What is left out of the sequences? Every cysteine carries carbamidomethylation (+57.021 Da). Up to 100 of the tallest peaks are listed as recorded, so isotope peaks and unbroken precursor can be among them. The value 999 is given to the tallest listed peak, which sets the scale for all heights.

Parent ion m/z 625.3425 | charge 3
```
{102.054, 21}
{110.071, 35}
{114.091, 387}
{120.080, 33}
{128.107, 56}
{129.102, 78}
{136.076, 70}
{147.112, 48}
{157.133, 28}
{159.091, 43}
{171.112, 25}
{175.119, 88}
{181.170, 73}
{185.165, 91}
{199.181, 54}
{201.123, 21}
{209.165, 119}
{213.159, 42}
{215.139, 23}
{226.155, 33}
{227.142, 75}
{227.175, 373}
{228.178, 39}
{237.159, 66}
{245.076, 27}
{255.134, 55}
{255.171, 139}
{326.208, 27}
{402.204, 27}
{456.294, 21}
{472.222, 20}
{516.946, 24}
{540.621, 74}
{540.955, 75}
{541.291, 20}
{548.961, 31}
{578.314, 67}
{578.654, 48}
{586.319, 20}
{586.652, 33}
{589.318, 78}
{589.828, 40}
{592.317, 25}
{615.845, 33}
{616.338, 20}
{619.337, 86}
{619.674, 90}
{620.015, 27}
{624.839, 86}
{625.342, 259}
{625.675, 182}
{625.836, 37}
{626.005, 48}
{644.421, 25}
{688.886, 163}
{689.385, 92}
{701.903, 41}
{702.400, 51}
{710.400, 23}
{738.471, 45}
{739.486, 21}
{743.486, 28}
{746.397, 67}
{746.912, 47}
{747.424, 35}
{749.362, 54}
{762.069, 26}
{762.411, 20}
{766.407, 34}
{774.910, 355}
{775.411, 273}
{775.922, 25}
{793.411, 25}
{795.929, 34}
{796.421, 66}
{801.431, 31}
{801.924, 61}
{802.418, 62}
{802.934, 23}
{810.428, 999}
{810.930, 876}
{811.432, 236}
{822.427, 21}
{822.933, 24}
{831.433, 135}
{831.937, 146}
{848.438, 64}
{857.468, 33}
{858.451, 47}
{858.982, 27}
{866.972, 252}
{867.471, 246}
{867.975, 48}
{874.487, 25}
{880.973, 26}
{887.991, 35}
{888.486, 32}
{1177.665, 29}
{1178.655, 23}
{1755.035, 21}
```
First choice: (ac)-VLAGDKNFITAEELRR
Probability: 0.99
Also possible: none found
Modified residues: acetylation on the N-terminus
Mass error: -0.0 ppm
Intensity explained: 69%
Cleavages seen: 7 of 15
From protein: Alpha-actinin-4 (ACTN4, O43707)
Residues: 854-869
Taxon: Homo sapiens
Ion assignments: Imm-E 102.054, a(1) 114.091, Imm-F 120.080, y(1) 175.119, IT internal 215.139, a(2) 227.175, a(2) 13C 228.178, b(2)-H2O 237.159, b(2) 255.171, b(3) 326.208, y(13)^3+ 516.946, y(14)^3+ 540.621, y(14)^3+ 13C 540.955, y(14)^3+ 13C2 541.291, b(11)-NH3^2+ 578.314, parent-H2O^3+ 619.337, parent-H2O^3+ 13C 619.674, parent^3+ 625.342, parent^3+ 13C 625.675, parent^3+ 13C2 626.005, y(11)^2+ 688.886, y(11)^2+ 13C 689.385, y(12)^2+ 746.397, y(13)-NH3^2+ 766.407, y(13)^2+ 774.910, y(13)^2+ 13C 775.411, y(14)-H2O^2+ 801.431, y(14)-NH3^2+ 801.924, y(14)-NH3^2+ 13C 802.418, y(14)^2+ 810.428, y(14)^2+ 13C 810.930, y(14)^2+ 13C2 811.432, y(15)-NH3^2+ 858.451, y(15)^2+ 866.972, y(15)^2+ 13C 867.471, y(15)^2+ 13C2 867.975, y(7) 874.487

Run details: The sample analysed here came from Homo sapiens. The enzyme used for digestion was trypsin. Precursor fragmentation: HCD.